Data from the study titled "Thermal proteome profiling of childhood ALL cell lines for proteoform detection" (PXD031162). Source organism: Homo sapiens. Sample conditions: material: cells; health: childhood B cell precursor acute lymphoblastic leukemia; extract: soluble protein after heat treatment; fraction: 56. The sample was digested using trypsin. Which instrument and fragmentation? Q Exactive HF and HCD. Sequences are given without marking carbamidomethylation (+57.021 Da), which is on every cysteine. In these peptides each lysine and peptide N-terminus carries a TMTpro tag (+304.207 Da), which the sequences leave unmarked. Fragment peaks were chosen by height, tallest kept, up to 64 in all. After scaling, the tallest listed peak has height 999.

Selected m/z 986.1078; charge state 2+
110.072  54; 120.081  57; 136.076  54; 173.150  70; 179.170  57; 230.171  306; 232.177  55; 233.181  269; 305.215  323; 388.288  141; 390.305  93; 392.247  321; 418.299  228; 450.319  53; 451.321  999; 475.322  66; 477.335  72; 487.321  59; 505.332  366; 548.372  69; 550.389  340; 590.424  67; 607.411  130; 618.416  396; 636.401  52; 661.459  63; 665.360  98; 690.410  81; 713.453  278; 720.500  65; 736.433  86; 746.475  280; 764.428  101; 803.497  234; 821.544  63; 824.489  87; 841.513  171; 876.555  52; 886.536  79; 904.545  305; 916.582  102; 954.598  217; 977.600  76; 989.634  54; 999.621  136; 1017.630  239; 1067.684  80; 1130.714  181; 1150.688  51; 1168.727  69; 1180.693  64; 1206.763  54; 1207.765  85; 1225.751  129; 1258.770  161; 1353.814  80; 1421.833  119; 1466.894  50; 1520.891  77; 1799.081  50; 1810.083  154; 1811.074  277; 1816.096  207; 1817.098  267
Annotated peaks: immonium Y = 136.076 | intact tag = 305.215 | b1 = 392.247 | y1 = 451.321 | a2 = 477.335 | b2-H2O = 487.321 | b2 = 505.332 | y2 = 550.389 | a3 = 590.424 | b3 = 618.416 | y3 = 713.453 | b4 = 746.475 | b5 = 803.497 | y4-NH3 = 824.489 | y4 = 841.513 | a6 = 876.555 | b6-H2O = 886.536 | b6 = 904.545 | y5 = 954.598 | parent-NH3^2+ = 977.600 | a7 = 989.634 | b7-H2O = 999.621 | b7 = 1017.630 | y6 = 1067.684 | b8 = 1130.714 | y7 = 1168.727 | y8 = 1225.751 | b9 = 1258.770 | y9 = 1353.814 | b10 = 1421.833 | y10 = 1466.894
Ranking:
1. SLLQGTILQYVK (99%)
Modifications: only the fixed ones
Error: -2.6 ppm
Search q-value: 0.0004
Neutral mass: 1970.201 Da